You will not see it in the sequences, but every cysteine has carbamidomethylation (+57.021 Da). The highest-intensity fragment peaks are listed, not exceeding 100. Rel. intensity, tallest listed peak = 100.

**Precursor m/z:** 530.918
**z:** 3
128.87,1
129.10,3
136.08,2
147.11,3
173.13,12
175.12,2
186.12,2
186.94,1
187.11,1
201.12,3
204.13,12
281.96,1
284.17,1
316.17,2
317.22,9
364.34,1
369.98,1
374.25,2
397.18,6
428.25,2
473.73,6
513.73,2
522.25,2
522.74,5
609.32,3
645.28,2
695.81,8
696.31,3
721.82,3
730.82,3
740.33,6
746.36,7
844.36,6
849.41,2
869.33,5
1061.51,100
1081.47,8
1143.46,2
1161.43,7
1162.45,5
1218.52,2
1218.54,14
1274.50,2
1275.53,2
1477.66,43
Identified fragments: 1477.66 -> y13 | 1218.54 -> y10 | 173.13 -> a2 | 204.13 -> y2 | 317.22 -> y3 | 1081.47 -> y9 | 695.81 -> y12^2 | 397.18 -> STAH internal | 609.32 -> y5 | 147.11 -> y1 | 730.82 -> y13-17^2 | 201.12 -> b2 | 129.10 -> y1-18 | 645.28 -> y11^2 | 186.12 -> y2-18 | 136.08 -> imm. Y | 428.25 -> y4-18 | 187.11 -> y2-17 | 284.17 -> b3-18
Likeliest peptide: ISTAHDQNDYEIGK 0.99
Mods: none
Formula: C67H103N19O26
Intensity explained: 43%
Bond coverage: 9 of 13
Protein: Valine--tRNA ligase (LOC113491923, A0A7E5V9I1)
Position in protein: 377-390
Taxon: Trichoplusia ni
Neutral mass: 1589.732 Da

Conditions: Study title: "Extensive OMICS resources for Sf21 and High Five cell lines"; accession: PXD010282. The study covers Spodoptera frugiperda and Trichoplusia ni. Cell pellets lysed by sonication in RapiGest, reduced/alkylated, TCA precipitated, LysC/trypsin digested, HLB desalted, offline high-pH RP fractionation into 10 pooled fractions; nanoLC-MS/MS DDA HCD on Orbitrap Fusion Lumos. Conditions of this sample: strain: High Five; material: cells; extract: tryptic peptides, high pH reversed-phase prefractionated; method: MaxQuant Andromeda peak list, HCD FTMS. The enzyme used for digestion was trypsin. The software merged each recognised isotope cluster into one peak at charge 1.